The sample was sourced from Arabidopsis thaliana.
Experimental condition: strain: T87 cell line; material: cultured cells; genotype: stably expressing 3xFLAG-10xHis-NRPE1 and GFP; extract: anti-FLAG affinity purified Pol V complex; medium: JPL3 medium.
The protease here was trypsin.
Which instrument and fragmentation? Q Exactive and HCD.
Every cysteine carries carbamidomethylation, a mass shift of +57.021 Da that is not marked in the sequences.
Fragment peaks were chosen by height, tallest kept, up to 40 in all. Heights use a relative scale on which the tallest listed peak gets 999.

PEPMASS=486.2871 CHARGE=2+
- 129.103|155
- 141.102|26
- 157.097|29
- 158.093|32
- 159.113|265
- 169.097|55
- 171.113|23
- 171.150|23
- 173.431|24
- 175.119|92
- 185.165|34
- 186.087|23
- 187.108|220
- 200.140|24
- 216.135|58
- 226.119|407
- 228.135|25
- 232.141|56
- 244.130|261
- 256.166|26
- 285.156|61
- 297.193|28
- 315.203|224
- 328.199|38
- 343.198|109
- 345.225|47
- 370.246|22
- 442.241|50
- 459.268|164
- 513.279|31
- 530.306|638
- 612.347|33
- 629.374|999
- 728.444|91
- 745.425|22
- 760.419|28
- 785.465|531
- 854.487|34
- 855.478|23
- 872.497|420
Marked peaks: 175.119: y1 +R, 232.141: y2 +G, 345.225: y3 +L, 459.268: y4 +N, 530.306: y5 +A, 629.374: y6 +V, 728.444: y7 +V, 785.465: y8 +G, 872.497: y9 +S, 187.108: b2 +VS, 244.130: b3 +G, 343.198: b4 +V, 158.093: y1-NH3, 328.199: y3-NH3, 442.241: y4-NH3, 513.279: y5-NH3, 612.347: y6-NH3, 854.487: y9-H2O, 855.478: y9-NH3, 169.097: b2-H2O, 226.119: b3-H2O, 159.113: a2, 216.135: a3, 315.203: a4, 129.103: int. GV-CO, 157.097: int. GV, 171.113: int. VA, 186.087: int. AN, 200.140: int. NL-CO, 228.135: int. NL, 256.166: int. GVV, 285.156: int. VAN
Possible identities:
- VSGVVANLGR: 0.99
Modified residues: none
Theoretical neutral mass: 970.5560 Da
Bonds covered: 9 of 9
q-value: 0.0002
Precursor neutral mass: 970.560 Da